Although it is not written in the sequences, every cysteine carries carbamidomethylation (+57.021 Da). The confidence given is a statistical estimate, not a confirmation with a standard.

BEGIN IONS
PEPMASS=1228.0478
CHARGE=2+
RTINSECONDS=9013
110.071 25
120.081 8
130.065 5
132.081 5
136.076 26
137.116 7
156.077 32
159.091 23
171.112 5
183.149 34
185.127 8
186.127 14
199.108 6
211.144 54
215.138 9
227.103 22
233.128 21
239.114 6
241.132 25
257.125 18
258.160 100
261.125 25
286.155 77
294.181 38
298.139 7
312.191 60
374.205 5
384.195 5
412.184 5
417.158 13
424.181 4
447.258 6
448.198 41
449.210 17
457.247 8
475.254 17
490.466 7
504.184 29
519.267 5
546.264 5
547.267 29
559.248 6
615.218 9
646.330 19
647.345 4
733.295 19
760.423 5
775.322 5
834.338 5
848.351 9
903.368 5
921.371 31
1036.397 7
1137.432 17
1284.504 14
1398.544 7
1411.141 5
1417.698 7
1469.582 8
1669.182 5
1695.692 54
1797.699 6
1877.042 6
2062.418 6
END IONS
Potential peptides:
* WVYPLTPEANFTDSTTQSCTH	very strong, 99%
Formula: C108H155N27O37S
Calculated mass: 2454.0798 Da
Share of listed intensity explained: 79%
Cleavages seen: 16 of 20
Order taken from the database: W1-V2, L5-T6, P7-E8, T16-Q17
Labelled peaks: imm H = 110.071 | imm F = 120.081 | imm Y = 136.076 | y1 = 156.077 | imm W = 159.091 | int. TP-28 = 171.112 | int. PL-28 = 183.149 | int. TP = 199.108 | int. PL = 211.144 | int. LT = 215.138 | int. PE = 227.103 | int. YP-28 = 233.128 | y2-18 = 239.114 | y2 = 257.125 | a2 = 258.160 | int. YP = 261.125 | b2 = 286.155 | int. PLT-18 = 294.181 | int. PEA = 298.139 | int. PLT = 312.191 | int. YPL = 374.205 | int. PEAN = 412.184 | y3 = 417.158 | b3 = 449.210 | int. YPLT = 475.254 | y4 = 504.184 | b4 = 546.264 | int. PEANF = 559.248 | y5-17 = 615.218 | y6 = 733.295 | y7 = 834.338 | y15^2+ = 848.351 | y8-18 = 903.368 | y8 = 921.371 | y9 = 1036.397 | y10 = 1137.432 | y11 = 1284.504 | y12 = 1398.544 | y13 = 1469.582 | y15 = 1695.692

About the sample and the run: The biological material was derived from Homo sapiens. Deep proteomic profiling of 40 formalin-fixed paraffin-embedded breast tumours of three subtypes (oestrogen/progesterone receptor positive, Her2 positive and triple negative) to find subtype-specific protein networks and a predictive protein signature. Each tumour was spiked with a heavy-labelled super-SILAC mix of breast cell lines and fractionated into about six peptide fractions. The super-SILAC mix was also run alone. Precursor fragmentation: HCD.